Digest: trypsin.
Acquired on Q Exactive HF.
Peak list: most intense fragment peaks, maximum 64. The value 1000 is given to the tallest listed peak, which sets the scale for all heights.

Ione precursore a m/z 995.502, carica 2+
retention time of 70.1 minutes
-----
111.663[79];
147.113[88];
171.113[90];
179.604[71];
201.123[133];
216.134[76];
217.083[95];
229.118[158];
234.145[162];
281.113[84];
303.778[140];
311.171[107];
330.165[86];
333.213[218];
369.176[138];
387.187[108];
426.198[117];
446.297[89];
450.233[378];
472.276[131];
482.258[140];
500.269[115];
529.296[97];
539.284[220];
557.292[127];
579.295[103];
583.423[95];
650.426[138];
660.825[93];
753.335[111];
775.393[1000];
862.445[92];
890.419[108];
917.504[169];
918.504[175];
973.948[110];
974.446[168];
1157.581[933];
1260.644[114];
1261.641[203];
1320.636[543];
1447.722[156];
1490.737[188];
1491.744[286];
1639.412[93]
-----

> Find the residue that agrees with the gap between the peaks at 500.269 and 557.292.
The gap amounts to 57.023; the matching residue is glycine (G) at residue mass 57.021.

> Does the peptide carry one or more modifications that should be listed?
No.

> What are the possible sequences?
GISELGIYPAVDPLDSTSR - 0.90

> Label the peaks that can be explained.
450.233	y4
775.393	y7 +PLD
890.419	y8 +D
1157.581	y11 +PAV
579.295	y11++
1320.636	y12 +Y
660.825	y12++
1490.737	y14 +GI
171.113	b2 +GI
387.187	b4 +SE
500.269	b5 +L
557.292	b6 +G
369.176	b4-H2O
482.258	b5-H2O
539.284	b6-H2O
472.276	a5
529.296	a6
201.123	internal IS
217.083	internal SE
229.118	internal LD
330.165	internal ISE
1491.744	y14 13C